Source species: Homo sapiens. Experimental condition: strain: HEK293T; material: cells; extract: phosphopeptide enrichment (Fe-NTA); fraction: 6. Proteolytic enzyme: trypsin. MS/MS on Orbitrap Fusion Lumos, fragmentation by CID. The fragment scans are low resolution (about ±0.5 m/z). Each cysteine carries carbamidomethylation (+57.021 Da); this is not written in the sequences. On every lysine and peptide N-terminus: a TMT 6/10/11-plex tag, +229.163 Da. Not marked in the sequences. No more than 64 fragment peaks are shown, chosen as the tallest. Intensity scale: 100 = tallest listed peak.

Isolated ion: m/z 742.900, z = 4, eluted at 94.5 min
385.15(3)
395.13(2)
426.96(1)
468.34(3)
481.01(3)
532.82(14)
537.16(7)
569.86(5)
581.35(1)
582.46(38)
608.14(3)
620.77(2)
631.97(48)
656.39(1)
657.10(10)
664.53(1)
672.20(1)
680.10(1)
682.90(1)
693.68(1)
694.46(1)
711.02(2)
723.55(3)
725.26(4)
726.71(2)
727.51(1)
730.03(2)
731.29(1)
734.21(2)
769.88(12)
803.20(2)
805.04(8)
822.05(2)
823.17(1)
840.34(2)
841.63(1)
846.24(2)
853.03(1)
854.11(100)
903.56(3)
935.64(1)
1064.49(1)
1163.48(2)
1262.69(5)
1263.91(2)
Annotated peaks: y5++ 385.15, y10++ 657.10, y12++ 769.88, y14++ 854.11, y15++ 903.56, b7++ 468.34, b8++ 532.82, b9++ 582.46, b10 1262.69, b10++ 631.97, y14-H3PO4++ 805.04
Peptide matches:
  TVSFSAIEVVPAPEPPPAT[Phospho]PPQAK 0.99
Molecular formula: C128[13C]8H217N28[15N]2O41P
Calculated monoisotopic mass: 2967.5764 Da
Intensity explained: 78%
Bond coverage: 7 of 23
Protein match: Histone-lysine N-methyltransferase SETD1A (SETD1A, O15047)
Residues: 1167-1190
Precursor neutral mass: 2967.571 Da